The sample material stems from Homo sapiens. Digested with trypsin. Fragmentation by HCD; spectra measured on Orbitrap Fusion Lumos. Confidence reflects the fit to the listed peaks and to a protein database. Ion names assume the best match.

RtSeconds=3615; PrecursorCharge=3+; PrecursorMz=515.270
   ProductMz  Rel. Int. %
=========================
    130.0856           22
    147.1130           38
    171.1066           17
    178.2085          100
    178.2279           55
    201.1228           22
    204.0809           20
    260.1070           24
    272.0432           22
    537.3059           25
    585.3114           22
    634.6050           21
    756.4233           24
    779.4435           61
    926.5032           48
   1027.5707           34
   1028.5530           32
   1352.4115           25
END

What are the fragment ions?
y1-NH3 (130.0856), y1 (147.1130), internal VT (201.1228), b2 (260.1070), y4 (537.3059), y5 (779.4435), y6 (926.5032), y7 (1027.5707)

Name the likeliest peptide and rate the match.
- VC[Carbamidomethyl]ASVTFK[GG]NYIK (99%)

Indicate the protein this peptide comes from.
Exportin-2 (CSE1L, P55060), residues 60 to 71.

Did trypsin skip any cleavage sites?
No, none.

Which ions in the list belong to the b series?
b2.